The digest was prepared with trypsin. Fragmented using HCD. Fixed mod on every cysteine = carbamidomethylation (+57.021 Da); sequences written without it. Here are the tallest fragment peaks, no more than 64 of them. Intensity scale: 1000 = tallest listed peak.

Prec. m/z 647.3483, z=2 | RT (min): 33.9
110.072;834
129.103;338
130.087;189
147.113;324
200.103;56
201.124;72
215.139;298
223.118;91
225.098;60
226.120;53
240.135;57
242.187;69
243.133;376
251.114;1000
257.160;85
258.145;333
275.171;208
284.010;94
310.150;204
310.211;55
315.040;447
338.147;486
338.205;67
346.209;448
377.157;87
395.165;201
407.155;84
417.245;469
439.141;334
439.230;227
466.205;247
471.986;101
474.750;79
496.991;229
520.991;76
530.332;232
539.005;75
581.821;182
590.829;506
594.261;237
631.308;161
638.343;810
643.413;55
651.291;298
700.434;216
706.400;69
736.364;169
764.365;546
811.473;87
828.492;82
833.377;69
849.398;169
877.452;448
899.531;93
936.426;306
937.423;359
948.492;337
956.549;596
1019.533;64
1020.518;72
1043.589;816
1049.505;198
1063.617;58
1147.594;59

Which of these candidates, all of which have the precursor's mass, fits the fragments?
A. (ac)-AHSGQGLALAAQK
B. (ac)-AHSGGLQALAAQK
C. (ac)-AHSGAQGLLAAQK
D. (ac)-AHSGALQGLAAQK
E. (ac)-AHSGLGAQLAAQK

C - (ac)-AHSGAQGLLAAQK.

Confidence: near certain, 99%
Assigned peaks: 110.072 = imm. H | 129.103 = y1-H2O | 130.087 = y1-NH3 | 147.113 = y1 | 200.103 = internal-AQ | 223.118 = a2 | 225.098 = internal-HS | 251.114 = b2 | 257.160 = y2-H2O | 258.145 = y2-NH3 | 275.171 = y2 | 310.150 = a3 | 338.147 = b3 | 346.209 = y3 | 377.157 = b4-H2O | 395.165 = b4 | 417.245 = y4 | 439.230 = b9²⁺ | 466.205 = b5 | 474.750 = b10²⁺ | 530.332 = y5 | 581.821 = y12-H2O²⁺ | 590.829 = y12²⁺ | 594.261 = b6 | 638.343 = precursor-H2O²⁺ | 643.413 = y6 | 651.291 = b7 | 700.434 = y7 | 764.365 = b8 | 811.473 = y8-NH3 | 828.492 = y8 | 877.452 = b9 | 899.531 = y9 | 948.492 = b10 | 956.549 = y10 | 1019.533 = b11 | 1043.589 = y11 | 1147.594 = b12